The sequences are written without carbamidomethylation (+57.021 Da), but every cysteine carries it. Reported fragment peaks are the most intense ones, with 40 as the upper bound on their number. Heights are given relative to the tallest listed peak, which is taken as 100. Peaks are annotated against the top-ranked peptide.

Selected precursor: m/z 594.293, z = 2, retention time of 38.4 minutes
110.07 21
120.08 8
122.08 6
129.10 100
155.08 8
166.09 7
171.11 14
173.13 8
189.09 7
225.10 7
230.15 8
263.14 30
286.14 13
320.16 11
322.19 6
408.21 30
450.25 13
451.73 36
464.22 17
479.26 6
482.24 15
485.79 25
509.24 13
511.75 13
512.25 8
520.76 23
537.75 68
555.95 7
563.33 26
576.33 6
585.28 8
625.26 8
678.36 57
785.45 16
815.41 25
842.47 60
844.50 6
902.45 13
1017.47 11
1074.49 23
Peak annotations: 166.09 [y1 +F]; 322.19 [y2 +R]; 450.25 [y3 +Q]; 563.33 [y4 +L]; 678.36 [y5 +D]; 815.41 [y6 +H]; 408.21 [y6²⁺]; 902.45 [y7 +S]; 451.73 [y7²⁺]; 1017.47 [y8 +D]; 509.24 [y8²⁺]; 1074.49 [y9 +G]; 537.75 [y9²⁺]; 171.11 [b2 +LG]; 286.14 [b3 +D]; 625.26 [b6 +SHD]; 511.75 [b9²⁺ +LQR]; 585.28 [p-H2O²⁺]; 225.10 [internal-SH]; 110.07 [imm H]; 120.08 [imm F]
ID: LGDSHDLQRF - 99%
Modified residues: none; Chemical formula: C51H78N16O17; Species: Homo sapiens; Stretches of unproven order: none

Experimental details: Species of origin: Homo sapiens. Fragmentation method: HCD.